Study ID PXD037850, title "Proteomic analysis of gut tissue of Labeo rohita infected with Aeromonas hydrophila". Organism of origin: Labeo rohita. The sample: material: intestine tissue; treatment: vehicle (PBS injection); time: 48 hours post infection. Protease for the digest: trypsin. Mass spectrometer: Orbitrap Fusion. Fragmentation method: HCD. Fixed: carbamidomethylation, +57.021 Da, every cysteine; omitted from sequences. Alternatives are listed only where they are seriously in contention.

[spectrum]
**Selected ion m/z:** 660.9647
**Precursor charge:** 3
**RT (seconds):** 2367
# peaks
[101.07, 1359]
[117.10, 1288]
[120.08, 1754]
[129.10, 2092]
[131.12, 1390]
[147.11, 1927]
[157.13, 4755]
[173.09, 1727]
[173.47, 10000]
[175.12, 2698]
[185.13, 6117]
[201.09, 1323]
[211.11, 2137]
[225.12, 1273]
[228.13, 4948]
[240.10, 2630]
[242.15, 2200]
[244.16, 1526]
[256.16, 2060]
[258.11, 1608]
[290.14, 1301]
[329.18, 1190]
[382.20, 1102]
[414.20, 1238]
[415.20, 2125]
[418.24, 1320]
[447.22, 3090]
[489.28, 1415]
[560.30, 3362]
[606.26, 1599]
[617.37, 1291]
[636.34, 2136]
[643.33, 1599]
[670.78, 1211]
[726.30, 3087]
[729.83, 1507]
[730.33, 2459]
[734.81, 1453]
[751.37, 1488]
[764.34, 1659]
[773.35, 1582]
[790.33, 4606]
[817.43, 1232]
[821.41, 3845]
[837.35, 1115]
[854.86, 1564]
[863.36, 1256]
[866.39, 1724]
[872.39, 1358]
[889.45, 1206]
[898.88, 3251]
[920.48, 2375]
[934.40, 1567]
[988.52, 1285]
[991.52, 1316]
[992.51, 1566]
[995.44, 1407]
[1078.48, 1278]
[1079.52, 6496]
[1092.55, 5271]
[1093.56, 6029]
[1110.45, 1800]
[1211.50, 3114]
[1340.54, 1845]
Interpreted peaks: 101.07 = imm Q, 120.08 = imm F, 157.13 = a2+, 175.12 = y1+, 185.13 = b2+, 256.16 = b3+, 290.14 = y2+, 418.24 = y3+, 489.28 = y4+, 606.26 = y10++, 636.34 = y5+, 670.78 = y11++, 726.30 = y12-NH3++, 734.81 = y12++, 751.37 = y6+, 790.33 = y13-NH3++, 837.35 = b15-H2O++, 863.36 = y14++, 866.39 = y7+, 898.88 = y15++, 934.40 = y16++, 995.44 = y8+, 1110.45 = y9+, 1211.50 = y10+, 1340.54 = y11+
Peptide call: LAAEQQETDEDDFAKDR
Posterior probability: 0.99
Competing matches: none
Elemental formula: C81H125N23O35; Calculated mass: 1979.8708 Da; Mass error: +0.7 ppm; Bond coverage: 15 of 16; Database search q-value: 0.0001; Observed mass: 1979.872 Da; Residues the ladder does not order: E4-Q5